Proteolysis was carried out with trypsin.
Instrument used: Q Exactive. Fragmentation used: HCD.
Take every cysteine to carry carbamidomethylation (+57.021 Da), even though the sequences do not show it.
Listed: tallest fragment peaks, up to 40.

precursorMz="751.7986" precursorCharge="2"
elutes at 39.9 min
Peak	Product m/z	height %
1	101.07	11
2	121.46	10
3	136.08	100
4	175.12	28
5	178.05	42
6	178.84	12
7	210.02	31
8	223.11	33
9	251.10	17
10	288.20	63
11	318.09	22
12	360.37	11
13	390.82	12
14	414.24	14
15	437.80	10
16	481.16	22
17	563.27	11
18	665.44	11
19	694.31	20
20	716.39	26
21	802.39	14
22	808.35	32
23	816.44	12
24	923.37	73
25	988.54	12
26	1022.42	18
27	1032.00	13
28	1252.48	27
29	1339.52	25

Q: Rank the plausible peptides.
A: YSDDVDNMCDIR - 99%

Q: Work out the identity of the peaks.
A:
- 175.12: y1
- 288.20: y2
- 563.27: y4
- 694.31: y5
- 808.35: y6
- 923.37: y7
- 1022.42: y8
- 1252.48: y10
- 1339.52: y11
- 251.10: b2
- 481.16: b4
- 223.11: a2
- 318.09: int. SDD
- 136.08: immonium Y